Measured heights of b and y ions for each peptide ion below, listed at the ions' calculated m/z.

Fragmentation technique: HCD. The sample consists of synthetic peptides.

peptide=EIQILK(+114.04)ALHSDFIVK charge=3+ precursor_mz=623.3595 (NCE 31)
147.113 13 y1
243.134 9 b2
246.181 13 y2
359.265 1 y3
371.193 10 b3
423.229 7 y7 2+
479.771 3 y8 2+
484.277 4 b4
506.334 6 y4
515.290 10 y9 2+
597.361 1 b5
621.361 2 y5
636.359 52 y10 2+
681.872 3 b11 2+
692.901 100 y11 2+
708.393 13 y6
749.443 70 y12 2+
813.472 42 y13 2+
845.452 15 y7
958.536 7 y8
1029.573 13 y9
1271.711 2 y10
1384.795 2 y11

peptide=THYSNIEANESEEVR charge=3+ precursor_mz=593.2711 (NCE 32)
175.119 36 y1
239.114 36 b2
274.187 36 y2
302.130 12 b5 2+
402.177 25 b3
403.230 23 y3
532.273 44 y4
603.252 82 b5
619.305 100 y5
716.336 85 b6
748.347 45 y6
845.379 57 b7
862.390 56 y7
916.416 45 b8
933.427 61 y8
1062.470 19 y9

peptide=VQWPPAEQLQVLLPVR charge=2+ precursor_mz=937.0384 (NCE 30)
175.119 3 y1
228.134 33 b2
371.240 18 y3
414.214 5 b3
484.324 7 y4
511.266 4 b4
597.408 5 y5
681.909 5 y12 2+
696.477 4 y6
730.435 100 y13 2+
823.475 5 y14 2+
824.535 6 y7
937.619 4 y8
1065.678 5 y9
1194.720 5 y10
1265.758 3 y11
1362.810 20 y12
1459.863 23 y13
1645.942 2 y14

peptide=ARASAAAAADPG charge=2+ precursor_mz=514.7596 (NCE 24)
173.092 100 y2
288.119 15 y3
300.167 2 b7 2+
335.685 11 b8 2+
371.204 6 b9 2+
428.717 7 b10 2+
430.193 1 y5
477.244 3 b11 2+
528.289 3 b6
599.326 9 b7
670.363 6 b8
741.400 13 b9
856.427 84 b10

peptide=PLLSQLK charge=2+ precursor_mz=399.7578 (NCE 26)
147.113 7 y1
211.144 33 b2
260.197 7 y2
324.228 5 b3
388.255 3 y3
411.260 1 b4
475.287 23 y4
539.319 4 b5
588.372 100 y5
652.403 1 b6
701.456 58 y6

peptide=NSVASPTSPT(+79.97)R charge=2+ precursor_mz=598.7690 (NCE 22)
175.119 3 y1
202.082 20 b2
301.151 54 b3
372.188 32 b4
413.179 4 y7 2+
453.186 5 y3
459.220 21 b5
498.232 12 y9 2+
540.218 3 y4
541.748 5 y10 2+
641.265 5 y5
738.318 72 y6
825.350 63 y7
896.387 100 y8
995.456 16 y9

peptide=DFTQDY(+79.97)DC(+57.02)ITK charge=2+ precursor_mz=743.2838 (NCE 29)
147.113 26 y1
248.160 34 y2
263.103 38 b2
364.150 9 b3
521.275 17 y4
561.712 10 y8 2+
612.236 45 y9 2+
636.302 7 y5
879.332 30 y6
994.359 100 y7
1122.417 8 y8
1223.465 37 y9

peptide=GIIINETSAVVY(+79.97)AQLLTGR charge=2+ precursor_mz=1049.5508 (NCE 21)
175.119 5 y1
232.140 17 y2
284.197 28 b3
333.188 52 y3
397.281 19 b4
446.272 36 y4
511.324 5 b5
559.356 34 y5
640.366 25 b6
687.415 18 y6
741.414 28 b7
758.452 27 y7
828.446 16 b8
851.414 7 y15 2+
899.483 38 b9
907.956 30 y16 2+
964.498 20 y17 2+
998.552 44 b10
1001.482 88 y8
1097.620 30 b11
1100.550 100 y9
1199.618 89 y10
1270.656 48 y11
1340.650 24 b12
1357.688 43 y12
1411.687 8 b13
1458.735 47 y13
1587.778 7 y14
1652.829 8 b15
1701.821 28 y15

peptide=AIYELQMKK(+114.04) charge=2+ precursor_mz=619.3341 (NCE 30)
185.128 54 b2
261.156 30 y1
348.192 32 b3
381.221 5 y5 2+
389.251 49 y2
477.234 24 b4
520.291 62 y3
527.273 27 y7 2+
590.318 7 b5
648.350 42 y4
718.377 4 b6
761.434 100 y5
890.476 61 y6
1053.540 93 y7